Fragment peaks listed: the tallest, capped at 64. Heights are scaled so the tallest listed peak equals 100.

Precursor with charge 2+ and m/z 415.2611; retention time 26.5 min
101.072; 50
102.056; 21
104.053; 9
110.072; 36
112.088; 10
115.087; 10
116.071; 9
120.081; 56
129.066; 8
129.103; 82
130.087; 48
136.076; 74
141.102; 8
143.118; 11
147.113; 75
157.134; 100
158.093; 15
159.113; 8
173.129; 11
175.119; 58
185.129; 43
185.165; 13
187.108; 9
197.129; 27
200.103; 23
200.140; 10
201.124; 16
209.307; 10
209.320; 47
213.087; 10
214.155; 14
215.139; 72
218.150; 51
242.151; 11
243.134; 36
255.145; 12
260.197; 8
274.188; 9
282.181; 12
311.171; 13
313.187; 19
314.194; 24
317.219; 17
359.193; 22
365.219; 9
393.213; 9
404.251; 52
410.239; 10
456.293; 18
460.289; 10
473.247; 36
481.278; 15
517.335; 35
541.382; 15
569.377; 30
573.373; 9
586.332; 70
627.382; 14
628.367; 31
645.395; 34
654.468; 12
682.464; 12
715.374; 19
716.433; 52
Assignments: 101.072 imm Q | 129.103 y1-H2O | 130.087 y1-NH3 | 147.113 y1 | 157.134 a2 | 185.129 b2 | 200.140 y2-H2O | 201.124 y2-NH3 | 218.150 y2 | 313.187 b3 | 314.194 y6-H2O++ | 317.219 y3 | 404.251 y4 | 517.335 y5 | 627.382 y6-H2O | 628.367 y6-NH3 | 645.395 y6 | 716.433 y7
Sequence: LAQISVAK
P(correct): 0.99
Modifications: none; Elemental formula: C37H68N10O11; Mass error: +0.9 ppm; Backbone bonds with an ion: 7 of 7; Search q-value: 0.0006; Precursor neutral mass: 828.508 Da; Order not shown by the fragments: none

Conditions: Species sampled: Macrostomum lignano. Sample conditions: strain: DV1; material: tail tissue; extract: deglycosylated. Digestion enzyme: trypsin. Mass spectrometer Q Exactive, fragmentation HCD.